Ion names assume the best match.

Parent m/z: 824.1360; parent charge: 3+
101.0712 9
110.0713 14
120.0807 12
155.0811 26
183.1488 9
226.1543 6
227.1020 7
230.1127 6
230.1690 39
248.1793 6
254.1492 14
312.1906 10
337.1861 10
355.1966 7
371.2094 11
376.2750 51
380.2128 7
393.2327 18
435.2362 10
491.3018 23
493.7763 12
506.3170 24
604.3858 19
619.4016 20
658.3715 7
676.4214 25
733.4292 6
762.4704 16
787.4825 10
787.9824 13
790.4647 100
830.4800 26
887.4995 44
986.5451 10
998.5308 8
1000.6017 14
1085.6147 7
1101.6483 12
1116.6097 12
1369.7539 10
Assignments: y(1) = 376.28; y(2) = 491.30; y(3) = 604.39; y(4) = 733.43; y(5) = 830.48; y(6) = 887.50; y(8) = 1116.61; y(11) = 1369.75; b(1) = 393.23; b(2) = 506.32; b(3) = 619.40; b(4) = 676.42; b(5) = 790.46; b(7) = 1000.60; b(8) = 1101.65; y(7)-NH3 = 998.53; a(5) = 762.47; int PG = 155.08; int PQ(deam) = 227.10; int TQ = 230.11; int PGV = 254.15; int PLT = 312.19; int TPGV = 355.20; imm. Q = 101.07; tag ion = 230.17
Best candidate: (tmt)-YILGNPLTPGVTQGPQ(deam)IDK(tmt)
Estimated confidence: 99%
Alternatives: n/a
PTMs: a TMT 6/10/11-plex tag on the N-terminus, deamidation on Q16 and a TMT 6/10/11-plex tag on K19; Molecular formula: C107[13C]8H186N24[15N]2O33; Precursor error: -0.9 ppm; Share of listed intensity explained: 79%; Backbone bonds with an ion: 14 of 18; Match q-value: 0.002; Species: Homo sapiens; Precursor neutral mass: 2469.386 Da

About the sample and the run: Taxonomy: Homo sapiens. Conditions of this sample: strain: A549; material: cells; time: 3 days after transfection; medium: DMEM with 10% fetal calf serum; mixed conditions: siControl and siKMT9alpha knock-down, 4 replicates each. The proteins had been digested by trypsin. Instrument: Q Exactive (fragmentation by HCD).